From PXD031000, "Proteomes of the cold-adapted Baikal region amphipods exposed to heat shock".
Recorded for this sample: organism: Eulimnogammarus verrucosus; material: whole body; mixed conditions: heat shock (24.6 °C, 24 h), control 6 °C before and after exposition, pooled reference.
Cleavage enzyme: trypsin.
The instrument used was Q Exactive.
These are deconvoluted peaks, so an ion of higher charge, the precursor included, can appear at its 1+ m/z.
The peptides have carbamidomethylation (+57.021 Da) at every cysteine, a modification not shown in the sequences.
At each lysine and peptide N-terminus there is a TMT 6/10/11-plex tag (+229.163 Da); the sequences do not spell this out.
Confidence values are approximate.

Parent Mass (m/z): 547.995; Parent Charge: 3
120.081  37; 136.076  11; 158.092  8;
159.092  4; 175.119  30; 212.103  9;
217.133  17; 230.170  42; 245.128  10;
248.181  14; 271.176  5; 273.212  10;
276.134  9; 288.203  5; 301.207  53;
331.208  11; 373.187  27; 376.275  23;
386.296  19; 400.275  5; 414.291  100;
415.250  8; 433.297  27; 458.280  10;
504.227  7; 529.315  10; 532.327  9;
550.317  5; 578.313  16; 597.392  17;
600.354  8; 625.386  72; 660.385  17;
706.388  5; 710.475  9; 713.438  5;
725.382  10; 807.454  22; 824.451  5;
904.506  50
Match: AIPNIPFQMLLR (very high, 99%)
Modified residues: only the fixed ones; Molecular formula: C74[13C]4H129N18[15N]O17S; Calculated monoisotopic mass: 1640.9639 Da; Precursor neutral mass: 1640.963 Da
Peak identities:
mz,ion
120.081,Imm-F
158.092,y1-NH3
175.119,y1
212.103,internal PN
217.133,internal PF-CO
230.170,whole tag
245.128,internal PF
271.176,y2-NH3
273.212,a1
276.134,internal FQ
288.203,y2
301.207,b1
373.187,internal PFQ
386.296,a2
414.291,b2
504.227,internal PFQM
532.327,y4
597.392,a4
625.386,b4
660.385,y5
807.454,y6
904.506,y7